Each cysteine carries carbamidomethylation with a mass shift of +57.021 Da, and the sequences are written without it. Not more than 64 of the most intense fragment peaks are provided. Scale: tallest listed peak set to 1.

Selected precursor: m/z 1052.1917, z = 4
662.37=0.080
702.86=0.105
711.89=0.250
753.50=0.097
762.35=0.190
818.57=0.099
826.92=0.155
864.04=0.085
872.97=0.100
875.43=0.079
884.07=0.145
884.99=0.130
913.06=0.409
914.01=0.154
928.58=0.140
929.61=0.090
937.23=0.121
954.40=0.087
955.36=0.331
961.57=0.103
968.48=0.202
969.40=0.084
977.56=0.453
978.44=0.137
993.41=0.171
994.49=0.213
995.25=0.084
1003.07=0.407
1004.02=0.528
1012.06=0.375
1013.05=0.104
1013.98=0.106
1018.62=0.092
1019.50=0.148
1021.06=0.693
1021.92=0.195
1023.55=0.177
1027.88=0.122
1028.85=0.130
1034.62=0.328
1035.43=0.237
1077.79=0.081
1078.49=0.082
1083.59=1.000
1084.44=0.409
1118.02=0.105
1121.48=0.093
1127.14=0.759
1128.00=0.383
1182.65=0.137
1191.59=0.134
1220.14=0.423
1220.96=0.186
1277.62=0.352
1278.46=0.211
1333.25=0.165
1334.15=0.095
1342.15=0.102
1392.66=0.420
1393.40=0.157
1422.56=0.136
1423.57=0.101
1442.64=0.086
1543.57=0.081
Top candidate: HQPGQESTQQSDVTEDGESPEDPSGTEGQLS[Phospho]EEEKPEK
ID confidence: low, 50%
Other contenders: HQPGQESTQQSDVTEDGESPEDPS[Phospho]GTEGQLSEEEKPEK (very low, 20%); HQPGQESTQQSDVTEDGESPEDPSGT[Phospho]EGQLSEEEKPEK (very low, 10%)
Localization is not certain.
Protein match: Seipin (Bscl2, Q9Z2E9); Protein positions: 291-328; Protein's organism: Mus musculus
Fragment annotation for the leading candidate:
662.37=0.080 = b12^2+
702.86=0.105 = none
711.89=0.250 = b13^2+
753.50=0.097 = none
762.35=0.190 = b14^2+ or y21-H3PO4^3+
818.57=0.099 = none
826.92=0.155 = b15^2+
864.04=0.085 = none
872.97=0.100 = none
875.43=0.079 = b16-H2O^2+
884.07=0.145 = none
884.99=0.130 = none
913.06=0.409 = b17^2+ or y16^2+
914.01=0.154 = none
928.58=0.140 = none
929.61=0.090 = none
937.23=0.121 = none
954.40=0.087 = none
955.36=0.331 = none
961.57=0.103 = none
968.48=0.202 = none
969.40=0.084 = none
977.56=0.453 = b18^2+
978.44=0.137 = none
993.41=0.171 = b9
994.49=0.213 = none
995.25=0.084 = none
1003.07=0.407 = none
1004.02=0.528 = none
1012.06=0.375 = b19-H2O^2+
1013.05=0.104 = none
1013.98=0.106 = none
1018.62=0.092 = none
1019.50=0.148 = none
1021.06=0.693 = b19^2+
1021.92=0.195 = none
1023.55=0.177 = none
1027.88=0.122 = prec-H3PO4^4+
1028.85=0.130 = none
1034.62=0.328 = y19-H3PO4^2+
1035.43=0.237 = none
1077.79=0.081 = none
1078.49=0.082 = none
1083.59=1.000 = y19^2+
1084.44=0.409 = none
1118.02=0.105 = none
1121.48=0.093 = b10
1127.14=0.759 = y20^2+
1128.00=0.383 = none
1182.65=0.137 = b22-H2O^2+ or y21-H2O^2+
1191.59=0.134 = none
1220.14=0.423 = y22^2+
1220.96=0.186 = none
1277.62=0.352 = y23^2+
1278.46=0.211 = none
1333.25=0.165 = none
1334.15=0.095 = none
1342.15=0.102 = y24^2+
1392.66=0.420 = y25^2+
1393.40=0.157 = y26-H3PO4^2+
1422.56=0.136 = b13
1423.57=0.101 = b13 iso1
1442.64=0.086 = none
1543.57=0.081 = y28^2+

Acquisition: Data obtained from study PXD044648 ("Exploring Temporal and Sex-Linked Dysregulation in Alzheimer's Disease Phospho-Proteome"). Material from Mus musculus was analysed. The sample: material: hippocampus; time: 9 months of age; extract: TiO2-enriched phosphopeptides. enzyme=trypsin. Instrument and fragmentation method: LTQ Orbitrap Elite, CID. Fragment masses are of low resolution, good to about 0.5 m/z.